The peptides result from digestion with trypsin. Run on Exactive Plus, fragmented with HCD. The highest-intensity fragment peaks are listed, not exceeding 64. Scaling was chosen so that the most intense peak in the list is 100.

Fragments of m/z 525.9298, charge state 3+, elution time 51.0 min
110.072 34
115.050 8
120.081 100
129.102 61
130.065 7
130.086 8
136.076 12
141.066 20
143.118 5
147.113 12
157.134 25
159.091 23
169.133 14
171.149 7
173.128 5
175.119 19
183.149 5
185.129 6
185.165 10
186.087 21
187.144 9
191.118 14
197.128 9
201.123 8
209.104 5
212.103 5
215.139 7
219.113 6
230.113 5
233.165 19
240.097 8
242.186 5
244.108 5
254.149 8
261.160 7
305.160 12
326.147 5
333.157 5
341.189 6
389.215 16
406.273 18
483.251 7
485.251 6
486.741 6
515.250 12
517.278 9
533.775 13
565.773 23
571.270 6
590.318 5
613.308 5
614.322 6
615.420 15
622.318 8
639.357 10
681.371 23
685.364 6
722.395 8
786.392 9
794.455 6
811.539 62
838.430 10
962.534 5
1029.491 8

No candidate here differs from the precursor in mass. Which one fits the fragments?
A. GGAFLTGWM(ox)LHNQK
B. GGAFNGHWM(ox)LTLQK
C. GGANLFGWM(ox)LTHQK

Option A, GGAFLTGWM(ox)LHNQK.

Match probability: 99%
Matched peaks:
110.07,immonium H
115.05,b2
120.08,immonium F
129.10,y1-H2O
130.09,y1-NH3
147.11,y1
159.09,immonium W
186.09,b3
305.16,a4
333.16,b4
389.22,y3
483.25,y8-CH4SO^2
486.74,y7^2
515.25,y8^2
533.78,y9-CH4SO^2
565.77,y9^2
590.32,y10-CH4SO^2
613.31,y10-H2O^2
622.32,y10^2
639.36,y5
722.40,y6-CH4SO
786.39,y6
1029.49,y8